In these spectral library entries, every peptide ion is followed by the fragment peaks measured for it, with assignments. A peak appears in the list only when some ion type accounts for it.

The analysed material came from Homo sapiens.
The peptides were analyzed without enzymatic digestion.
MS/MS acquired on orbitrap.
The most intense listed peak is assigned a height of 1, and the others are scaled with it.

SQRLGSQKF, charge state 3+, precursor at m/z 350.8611
84.045/0.24 (Q-17 immonium)
84.081/0.91 (K-17 immonium)
86.097/0.76 (L/I immonium)
101.071/0.15 (Q immonium)
112.087/0.09 (R-17 immonium)
120.081/1.00 (F immonium)
166.086/0.41 (y1)
186.603/0.17 (b3^2)
216.098/0.18 (b2)
277.153/0.05 (y2-17)
294.181/0.34 (y2)
372.198/0.32 (b3)
405.215/0.11 (y3-17)
414.246/0.09 (RLGS internal)
418.242/0.13 (y7^2)
514.306/0.12 (a5)
524.294/0.04 (b5-18)
525.279/0.20 (b5-17)
542.304/0.38 (b5)
566.294/0.10 (y5)
629.338/0.05 (b6)
946.508/0.51 (y8-17)
1050.569/0.28 (p)
Confidence: 99%

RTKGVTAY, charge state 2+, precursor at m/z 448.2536
72.081/0.14 (V immonium)
74.061/0.07 (T immonium)
84.081/0.08 (K-17 immonium)
136.076/0.19 (Y immonium)
182.081/0.44 (y1)
253.118/0.20 (y2)
271.675/0.03 (b5^2)
322.199/0.03 (b6^2)
386.252/0.03 (b3)
443.271/0.04 (b4)
514.346/0.23 (a5)
542.340/0.22 (b5)
615.393/0.28 (a6)
625.376/0.26 (b6-18)
643.389/0.11 (b6)
686.427/0.58 (a7)
696.413/0.18 (b7-18)
714.424/0.38 (b7)
895.497/1.00 (p)
Confidence: 99%

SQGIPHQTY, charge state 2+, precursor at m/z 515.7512
74.061/0.06 (T immonium)
86.097/0.43 (L/I immonium)
101.071/0.05 (Q immonium)
110.072/0.18 (H immonium)
136.076/0.38 (Y immonium)
182.081/0.29 (y1)
199.071/0.15 (b2-17)
216.098/0.75 (b2)
256.092/0.16 (b3-17)
273.119/0.55 (b3)
283.129/0.06 (y2)
363.177/0.34 (PHQ internal)
393.177/0.13 (y3-18)
405.223/0.09 (GIPH internal)
411.188/0.10 (y3)
464.224/0.17 (PHQT internal)
548.247/0.12 (y4)
628.276/0.07 (y5-17)
645.298/1.00 (y5)
815.400/0.16 (y7)
Confidence: 99%